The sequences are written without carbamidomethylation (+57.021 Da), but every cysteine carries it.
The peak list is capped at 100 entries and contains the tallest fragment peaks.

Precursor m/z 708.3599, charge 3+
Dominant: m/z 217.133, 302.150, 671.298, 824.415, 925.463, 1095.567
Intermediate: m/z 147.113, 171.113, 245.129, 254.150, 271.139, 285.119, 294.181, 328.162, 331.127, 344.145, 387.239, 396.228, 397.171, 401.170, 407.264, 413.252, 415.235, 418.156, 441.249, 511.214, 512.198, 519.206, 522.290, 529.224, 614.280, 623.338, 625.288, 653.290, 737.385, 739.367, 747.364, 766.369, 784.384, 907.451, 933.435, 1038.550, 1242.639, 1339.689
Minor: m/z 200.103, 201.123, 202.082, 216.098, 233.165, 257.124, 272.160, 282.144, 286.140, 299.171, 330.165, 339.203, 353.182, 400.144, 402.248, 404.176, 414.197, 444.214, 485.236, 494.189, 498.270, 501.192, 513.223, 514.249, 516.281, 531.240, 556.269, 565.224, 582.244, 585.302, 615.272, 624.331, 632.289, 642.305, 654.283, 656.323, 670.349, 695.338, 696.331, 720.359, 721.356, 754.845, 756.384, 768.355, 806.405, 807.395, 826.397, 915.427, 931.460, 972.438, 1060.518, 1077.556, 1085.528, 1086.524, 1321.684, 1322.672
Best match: AAQGIDDIPFGITSNTDIFK [99%]
Share of listed intensity explained: 71% | Bonds covered: 17 of 19 | Protein: Protein disulfide-isomerase (MEDL_49254, A0A8S3TYR7) | Protein's organism: Mytilus edulis
Peak assignments: y1 (147.113) | internal GI (171.113) | internal AQ (200.103) | internal SN (202.082) | internal NT (216.098) | internal PF-CO (217.133) | internal PF (245.129) | internal GIT-H2O (254.150) | internal AQG (257.124) | b3 (271.139) | internal GIT (272.160) | internal GID (286.140) | y2 (294.181) | internal QGI (299.171) | internal PFG (302.150) | b4 (328.162) | internal TDI (330.165) | internal NTD (331.127) | internal IDD (344.145) | internal GIDD (401.170) | internal TSNT (404.176) | y3 (407.264) | a5 (413.252) | internal QGID (414.197) | internal IPFG (415.235) | internal SNTD (418.156) | b5 (441.249) | internal PFGIT (516.281) | y4 (522.290) | b6 (556.269) | y5 (623.338) | b7-H2O (653.290) | y12++ (670.349) | b7 (671.298) | y6-NH3 (720.359) | y6 (737.385) | a8 (756.384) | b8-H2O (766.369) | b8 (784.384) | y7-H2O (806.405) | y7-NH3 (807.395) | y7 (824.415) | y8-H2O (907.451) | y8 (925.463) | y9 (1038.550) | y10-H2O (1077.556) | b11 (1085.528) | y10 (1095.567) | y11 (1242.639) | y12-H2O (1321.684) | y12-NH3 (1322.672) | y12 (1339.689)

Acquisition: The sample is from Mytilus edulis. Conditions of this sample: material: digestive gland mitochondria; extract: phosphoprotein enrichment; treatment: normoxic control. Proteins were cut into peptides with trypsin. Recorded on Q Exactive.